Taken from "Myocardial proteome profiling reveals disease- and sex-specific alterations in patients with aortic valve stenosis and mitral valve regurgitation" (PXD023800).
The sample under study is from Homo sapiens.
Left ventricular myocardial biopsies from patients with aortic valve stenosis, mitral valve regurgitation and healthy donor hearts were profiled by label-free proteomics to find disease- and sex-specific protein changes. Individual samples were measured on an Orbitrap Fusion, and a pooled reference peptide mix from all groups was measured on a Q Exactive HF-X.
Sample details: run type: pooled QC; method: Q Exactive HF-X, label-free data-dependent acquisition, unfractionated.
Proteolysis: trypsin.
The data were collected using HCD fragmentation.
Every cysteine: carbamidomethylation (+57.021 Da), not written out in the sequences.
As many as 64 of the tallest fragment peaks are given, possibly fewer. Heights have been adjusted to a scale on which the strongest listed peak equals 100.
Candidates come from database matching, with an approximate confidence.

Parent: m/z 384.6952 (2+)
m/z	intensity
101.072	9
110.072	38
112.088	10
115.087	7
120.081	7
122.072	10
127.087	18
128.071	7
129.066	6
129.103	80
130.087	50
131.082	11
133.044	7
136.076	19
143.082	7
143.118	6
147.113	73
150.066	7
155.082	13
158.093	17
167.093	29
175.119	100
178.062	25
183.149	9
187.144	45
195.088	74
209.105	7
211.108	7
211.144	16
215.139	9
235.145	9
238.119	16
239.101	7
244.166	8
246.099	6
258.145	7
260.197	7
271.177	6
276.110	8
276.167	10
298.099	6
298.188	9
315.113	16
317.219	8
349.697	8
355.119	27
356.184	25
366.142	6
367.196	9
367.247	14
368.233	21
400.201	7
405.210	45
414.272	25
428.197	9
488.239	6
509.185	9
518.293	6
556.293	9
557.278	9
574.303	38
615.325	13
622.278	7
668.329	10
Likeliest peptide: GHCPGLK [almost certain, 99%]
Mass error: +1.3 ppm
Explained intensity: 45%
Bonds covered: 6 of 6
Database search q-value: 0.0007
Protein match: Pyruvate dehydrogenase E1 component subunit beta, mitochondrial (PDHB, P11177)
Residues: 167-173
Peaks accounted for: y1 = 147.113 | y2 = 260.197 | y3 = 317.219 | y4 = 414.272 | y5 = 574.303 | y6(2+) = 356.184 | b2 = 195.088 | b3 = 355.119 | b6 = 622.278 | y1-H2O = 129.103 | y1-NH3 = 130.087 | y5-NH3 = 557.278 | a2 = 167.093 | int(CPG) = 315.113 | int(CPGL) = 428.197 | immonium H = 110.072 | immonium C(cam) = 133.044